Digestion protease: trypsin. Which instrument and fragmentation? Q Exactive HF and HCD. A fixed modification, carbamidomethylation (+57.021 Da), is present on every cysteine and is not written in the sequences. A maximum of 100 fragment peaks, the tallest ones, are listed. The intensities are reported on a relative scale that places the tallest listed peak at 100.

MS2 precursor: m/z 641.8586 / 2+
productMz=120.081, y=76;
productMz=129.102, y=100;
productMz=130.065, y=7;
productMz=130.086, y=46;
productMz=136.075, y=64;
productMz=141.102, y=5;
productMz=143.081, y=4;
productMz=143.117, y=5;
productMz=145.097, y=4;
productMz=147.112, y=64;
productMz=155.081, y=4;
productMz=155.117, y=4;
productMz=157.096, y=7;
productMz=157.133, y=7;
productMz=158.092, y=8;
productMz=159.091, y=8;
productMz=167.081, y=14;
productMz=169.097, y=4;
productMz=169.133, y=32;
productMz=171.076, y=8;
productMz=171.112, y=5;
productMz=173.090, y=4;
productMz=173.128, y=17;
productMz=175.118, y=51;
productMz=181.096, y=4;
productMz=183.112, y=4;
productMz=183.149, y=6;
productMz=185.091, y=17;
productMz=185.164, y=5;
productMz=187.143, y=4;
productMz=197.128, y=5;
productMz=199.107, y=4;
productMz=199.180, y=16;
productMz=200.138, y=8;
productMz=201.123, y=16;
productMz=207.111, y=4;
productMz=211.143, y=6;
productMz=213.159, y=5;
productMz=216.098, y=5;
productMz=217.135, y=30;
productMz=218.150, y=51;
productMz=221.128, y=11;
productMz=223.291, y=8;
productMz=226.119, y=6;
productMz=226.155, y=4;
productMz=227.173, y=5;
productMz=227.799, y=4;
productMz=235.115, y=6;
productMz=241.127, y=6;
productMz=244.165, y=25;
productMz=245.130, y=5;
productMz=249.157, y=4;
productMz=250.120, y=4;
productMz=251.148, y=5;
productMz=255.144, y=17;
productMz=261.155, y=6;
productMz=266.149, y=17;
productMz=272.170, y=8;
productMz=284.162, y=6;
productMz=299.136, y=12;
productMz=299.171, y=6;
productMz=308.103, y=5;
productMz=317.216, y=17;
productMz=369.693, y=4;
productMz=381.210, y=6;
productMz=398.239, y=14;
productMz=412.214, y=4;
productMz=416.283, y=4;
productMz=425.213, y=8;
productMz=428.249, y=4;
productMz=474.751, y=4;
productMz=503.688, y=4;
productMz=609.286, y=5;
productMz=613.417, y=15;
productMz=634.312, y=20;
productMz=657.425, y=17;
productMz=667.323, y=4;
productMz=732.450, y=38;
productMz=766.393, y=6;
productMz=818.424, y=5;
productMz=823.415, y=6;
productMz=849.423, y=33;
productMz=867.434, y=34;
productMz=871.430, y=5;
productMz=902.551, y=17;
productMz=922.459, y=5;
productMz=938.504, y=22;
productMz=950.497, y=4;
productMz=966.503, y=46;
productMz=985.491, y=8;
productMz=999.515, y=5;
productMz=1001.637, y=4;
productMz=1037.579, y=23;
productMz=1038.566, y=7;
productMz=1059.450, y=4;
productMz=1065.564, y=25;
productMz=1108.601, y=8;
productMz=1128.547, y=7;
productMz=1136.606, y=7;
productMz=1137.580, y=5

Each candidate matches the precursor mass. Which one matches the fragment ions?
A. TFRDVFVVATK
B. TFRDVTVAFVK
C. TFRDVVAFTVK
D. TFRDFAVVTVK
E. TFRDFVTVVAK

E, namely TFRDFVTVVAK. Matched ions (b and y): 3 for A, 2 for B, 2 for C, 3 for D and 10 for E.

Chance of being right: 99%
Assigned peaks: [(147.112, "y1"), (218.150, "y2"), (317.216, "y3"), (416.283, "y4"), (667.323, "b5"), (766.393, "b6"), (867.434, "b7"), (966.503, "b8"), (1065.564, "b9"), (1136.606, "b10"), (129.102, "y1-18"), (130.086, "y1-17"), (200.138, "y2-18"), (201.123, "y2-17"), (849.423, "b7-18"), (425.213, "b7-18^2+"), (474.751, "b8-18^2+"), (221.128, "a2"), (938.504, "a8"), (1037.579, "a9"), (120.081, "F immonium")]